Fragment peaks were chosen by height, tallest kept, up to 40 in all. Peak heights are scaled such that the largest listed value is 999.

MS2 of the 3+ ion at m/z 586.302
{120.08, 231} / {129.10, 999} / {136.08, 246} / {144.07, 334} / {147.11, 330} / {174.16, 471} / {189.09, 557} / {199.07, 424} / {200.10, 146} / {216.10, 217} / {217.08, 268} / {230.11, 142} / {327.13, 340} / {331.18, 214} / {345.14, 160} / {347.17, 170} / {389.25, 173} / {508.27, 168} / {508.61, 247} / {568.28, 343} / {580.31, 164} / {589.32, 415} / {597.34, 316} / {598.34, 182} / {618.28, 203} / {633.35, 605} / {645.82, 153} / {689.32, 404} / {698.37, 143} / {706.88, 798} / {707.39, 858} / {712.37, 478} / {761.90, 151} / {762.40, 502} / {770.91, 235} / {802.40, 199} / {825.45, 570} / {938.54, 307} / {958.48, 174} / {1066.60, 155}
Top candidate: DTQFAQQILDAHNKK
How sure: confident
PTMs: none; Formula: C76H121N23O25; Calculated mass: 1755.8904 Da; Intensity explained: 73%; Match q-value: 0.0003; Neutral mass: 1755.884 Da; Residues whose order the peaks leave open: D1-T2, A5-Q6, A11-H12, N13-K14
Labelled peaks:
y1-H2O	129.10
y12++ isotope	707.39
y12++	706.88
y11++	633.35
y7	825.45
a2	189.09
y13-NH3++	762.40
y6	712.37
b2-H2O	199.07
y10-NH3++	589.32
b3-H2O	327.13
y1	147.11
y5	597.34
y8	938.54
b2	217.08
y13++	770.91
F immonium	120.08
y3	389.25
int(QFA)	347.17
y5-NH3	580.31
b3	345.14
y9	1066.60
y13-H2O++	761.90
int(AQ)	200.10
y12-NH3++	698.37
int(TQ)	230.11

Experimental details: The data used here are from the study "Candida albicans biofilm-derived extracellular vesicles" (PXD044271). The sample originates from Candida albicans. The sample: strain: SC5314; material: biofilm-derived extracellular vesicles; medium: RPMI 1640 with HEPES; time: 48 h biofilm growth. The peptides come from proteins digested with trypsin. Instrument of acquisition: Q Exactive HF.